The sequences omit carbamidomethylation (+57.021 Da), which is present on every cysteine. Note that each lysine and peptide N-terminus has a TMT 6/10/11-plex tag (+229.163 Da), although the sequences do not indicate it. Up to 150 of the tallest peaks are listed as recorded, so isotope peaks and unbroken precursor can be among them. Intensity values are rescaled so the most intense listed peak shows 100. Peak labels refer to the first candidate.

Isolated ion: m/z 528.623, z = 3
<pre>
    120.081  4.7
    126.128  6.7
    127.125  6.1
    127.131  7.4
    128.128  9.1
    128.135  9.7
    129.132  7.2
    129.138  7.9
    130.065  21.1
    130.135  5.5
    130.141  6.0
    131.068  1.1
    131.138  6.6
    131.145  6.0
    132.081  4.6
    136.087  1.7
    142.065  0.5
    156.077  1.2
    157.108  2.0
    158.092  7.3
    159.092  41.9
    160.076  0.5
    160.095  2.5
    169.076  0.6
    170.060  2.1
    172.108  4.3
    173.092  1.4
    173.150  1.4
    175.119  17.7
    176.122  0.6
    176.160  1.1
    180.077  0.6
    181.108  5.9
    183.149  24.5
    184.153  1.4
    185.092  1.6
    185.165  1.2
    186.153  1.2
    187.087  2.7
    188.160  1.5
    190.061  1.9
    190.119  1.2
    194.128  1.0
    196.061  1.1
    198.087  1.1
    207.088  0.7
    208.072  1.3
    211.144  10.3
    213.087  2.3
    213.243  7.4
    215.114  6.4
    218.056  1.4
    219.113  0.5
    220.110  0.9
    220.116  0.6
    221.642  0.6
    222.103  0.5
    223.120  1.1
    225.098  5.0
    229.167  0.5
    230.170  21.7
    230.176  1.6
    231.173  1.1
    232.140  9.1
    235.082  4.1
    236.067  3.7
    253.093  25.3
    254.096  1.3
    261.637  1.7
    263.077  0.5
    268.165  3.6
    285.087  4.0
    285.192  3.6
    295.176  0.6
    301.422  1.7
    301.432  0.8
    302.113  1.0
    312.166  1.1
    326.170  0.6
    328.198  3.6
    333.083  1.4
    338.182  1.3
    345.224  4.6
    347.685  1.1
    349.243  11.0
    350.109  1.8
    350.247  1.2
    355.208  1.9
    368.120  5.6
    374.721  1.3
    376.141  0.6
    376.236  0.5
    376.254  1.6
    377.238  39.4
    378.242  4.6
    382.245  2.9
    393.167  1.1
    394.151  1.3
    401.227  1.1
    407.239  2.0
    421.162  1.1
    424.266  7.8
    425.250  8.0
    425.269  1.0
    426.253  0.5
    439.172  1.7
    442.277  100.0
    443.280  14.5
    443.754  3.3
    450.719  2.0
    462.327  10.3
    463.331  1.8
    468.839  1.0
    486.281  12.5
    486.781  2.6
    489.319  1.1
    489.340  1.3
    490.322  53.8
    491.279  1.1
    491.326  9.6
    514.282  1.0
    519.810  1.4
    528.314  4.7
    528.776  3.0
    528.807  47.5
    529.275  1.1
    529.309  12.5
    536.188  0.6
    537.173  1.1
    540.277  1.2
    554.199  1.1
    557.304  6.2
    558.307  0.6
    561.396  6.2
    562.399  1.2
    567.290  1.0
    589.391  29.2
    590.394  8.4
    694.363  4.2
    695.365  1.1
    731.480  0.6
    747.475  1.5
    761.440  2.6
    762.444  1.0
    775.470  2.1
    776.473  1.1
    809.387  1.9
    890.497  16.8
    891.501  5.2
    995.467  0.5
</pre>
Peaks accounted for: 175.12 -> y(1) | 232.14 -> y(2) | 345.22 -> y(3) | 442.28 -> y(4) | 221.64 -> y(4)^2 | 557.30 -> y(5) | 694.36 -> y(6) | 347.69 -> y(6)^2 | 809.39 -> y(7) | 995.47 -> y(8) | 377.24 -> b(1) | 490.32 -> b(2) | 589.39 -> b(3) | 775.47 -> b(4) | 890.50 -> b(5) | 514.28 -> b(6)^2 | 157.11 -> y(1)-H2O | 158.09 -> y(1)-NH3 | 215.11 -> y(2)-NH3 | 328.20 -> y(3)-NH3 | 424.27 -> y(4)-H2O | 425.25 -> y(4)-NH3 | 540.28 -> y(5)-NH3 | 349.24 -> a(1) | 462.33 -> a(2) | 561.40 -> a(3) | 747.48 -> a(4) | 183.15 -> int. PI-CO | 185.09 -> int. DP-CO | 211.14 -> int. PI | 213.09 -> int. DP | 225.10 -> int. DH-CO | 253.09 -> int. DH | 268.17 -> int. PIG | 302.11 -> int. WD | 326.17 -> int. DPI | 368.12 -> int. DHD | 439.17 -> int. WDH | 554.20 -> int. WDHD | 120.08 -> Imm-F | 159.09 -> Imm-W | 230.17 -> cleaved tag | 126.13 -> reporter ion | 127.13 -> reporter ion | 127.13 -> reporter ion | 128.13 -> reporter ion | 128.14 -> reporter ion | 129.13 -> reporter ion | 129.14 -> reporter ion | 130.14 -> reporter ion | 130.14 -> reporter ion | 131.14 -> reporter ion | 131.15 -> reporter ion | 160.10 -> Imm-W iso1 | 176.12 -> y(1) iso1 | 184.15 -> int. PI-CO iso1 | 231.17 -> cleaved tag iso1 | 254.10 -> int. DH iso1 | 350.25 -> a(1) iso1 | 378.24 -> b(1) iso1 | 425.27 -> y(4)-H2O iso1 | 426.25 -> y(4)-NH3 iso1 | 443.28 -> y(4) iso1 | 463.33 -> a(2) iso1 | 491.33 -> b(2) iso1 | 558.31 -> y(5) iso1 | 562.40 -> a(3) iso1 | 590.39 -> b(3) iso1 | 695.37 -> y(6) iso1 | 776.47 -> b(4) iso1 | 891.50 -> b(5) iso1
Putative peptide: FLVWDHDPIGR (confident, 99%)
Modified residues: only the fixed ones; Formula: C72[13C]4H111N18[15N]O18; Calculated monoisotopic mass: 1582.8459 Da; Cleavages seen: 10 of 10; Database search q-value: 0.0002; Measured neutral mass: 1582.847 Da

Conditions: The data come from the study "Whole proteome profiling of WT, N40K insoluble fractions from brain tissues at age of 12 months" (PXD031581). The sample under study is from Mus musculus. Sample details: run type: fraction series; material: hippocampus; time: 12 months of age; extract: RIPA-insoluble fraction (8 M urea, 2% SDS); tmt mix: wild type and N40K transgenic; fraction: 28. The protease here was trypsin. Instrument: Q Exactive HF, HCD.